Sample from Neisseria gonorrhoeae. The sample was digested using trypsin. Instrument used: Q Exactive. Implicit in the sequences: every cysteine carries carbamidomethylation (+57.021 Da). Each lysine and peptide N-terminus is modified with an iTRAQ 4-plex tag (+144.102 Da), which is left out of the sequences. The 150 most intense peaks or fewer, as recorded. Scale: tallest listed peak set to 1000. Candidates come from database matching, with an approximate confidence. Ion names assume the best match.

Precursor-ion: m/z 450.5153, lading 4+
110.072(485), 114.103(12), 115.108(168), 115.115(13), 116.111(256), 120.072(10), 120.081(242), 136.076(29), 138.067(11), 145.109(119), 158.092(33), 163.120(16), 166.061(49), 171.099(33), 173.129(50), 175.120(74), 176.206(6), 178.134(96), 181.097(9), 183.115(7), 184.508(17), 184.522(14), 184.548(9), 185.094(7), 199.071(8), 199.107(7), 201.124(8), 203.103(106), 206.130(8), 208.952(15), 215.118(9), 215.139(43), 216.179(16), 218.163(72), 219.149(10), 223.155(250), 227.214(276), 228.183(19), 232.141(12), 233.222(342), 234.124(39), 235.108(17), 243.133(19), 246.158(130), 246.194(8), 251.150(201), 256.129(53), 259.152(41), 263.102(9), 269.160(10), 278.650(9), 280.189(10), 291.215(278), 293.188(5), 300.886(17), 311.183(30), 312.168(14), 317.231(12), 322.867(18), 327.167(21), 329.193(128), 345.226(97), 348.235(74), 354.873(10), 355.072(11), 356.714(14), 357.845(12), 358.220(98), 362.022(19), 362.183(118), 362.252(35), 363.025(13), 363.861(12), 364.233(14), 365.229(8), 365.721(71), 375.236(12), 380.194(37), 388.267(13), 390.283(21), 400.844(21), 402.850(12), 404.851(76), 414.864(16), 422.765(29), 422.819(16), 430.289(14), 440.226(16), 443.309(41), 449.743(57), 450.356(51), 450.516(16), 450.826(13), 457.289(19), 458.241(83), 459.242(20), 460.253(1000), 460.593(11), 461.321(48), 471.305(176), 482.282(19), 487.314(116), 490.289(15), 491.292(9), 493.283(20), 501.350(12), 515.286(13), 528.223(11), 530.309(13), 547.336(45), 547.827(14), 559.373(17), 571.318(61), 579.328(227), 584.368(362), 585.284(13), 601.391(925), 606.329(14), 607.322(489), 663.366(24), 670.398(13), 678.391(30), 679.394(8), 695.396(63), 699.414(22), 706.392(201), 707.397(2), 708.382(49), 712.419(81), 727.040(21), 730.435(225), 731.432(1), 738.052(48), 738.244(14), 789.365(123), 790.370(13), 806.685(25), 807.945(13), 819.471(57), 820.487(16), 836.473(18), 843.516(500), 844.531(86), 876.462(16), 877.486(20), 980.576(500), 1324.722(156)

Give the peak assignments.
[(110.072, "imm H"), (114.103, "reporter"), (115.108, "reporter"), (115.115, "reporter"), (116.111, "reporter"), (120.081, "imm F"), (145.109, "tag ion"), (215.139, "int. IE-CO"), (218.163, "a1"), (223.155, "int. LH-CO"), (235.108, "int. DF-CO"), (243.133, "int. IE"), (246.158, "b1"), (251.150, "int. LH"), (263.102, "int. DF"), (291.215, "y1"), (311.183, "int. PGR"), (317.231, "a2"), (345.226, "b2"), (356.714, "y5-H2O^2"), (362.183, "int. HIE-H2O"), (364.233, "int. LHI"), (365.229, "y8^3"), (365.721, "y5^2"), (380.194, "int. HIE"), (430.289, "y2-NH3"), (440.226, "int. EPGR"), (450.516, "prec^4"), (460.253, "b3"), (482.282, "y7-NH3^2"), (487.314, "y3-NH3"), (547.336, "y8^2"), (579.328, "a4"), (584.368, "y4-NH3"), (601.391, "y4"), (607.322, "b4"), (670.398, "y10^2"), (678.391, "a5"), (679.394, "a5 13C"), (706.392, "b5"), (707.397, "b5 13C"), (712.419, "y5-H2O"), (730.435, "y5"), (731.432, "y5 13C"), (819.471, "b6"), (843.516, "y6"), (980.576, "y7")]

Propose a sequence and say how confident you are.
{"TVDFVLHIEPGRK": 0.99}

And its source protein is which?
Outer membrane protein assembly factor BamA (bamA, A0A6L2UI29), residues 334 to 346; it is shared, with other genes numbering 2.

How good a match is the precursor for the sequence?
The calculated value is m/z 450.5159, and the resulting error is -1.3 ppm.

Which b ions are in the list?
b1, b2, b3, b4, b5 and b6.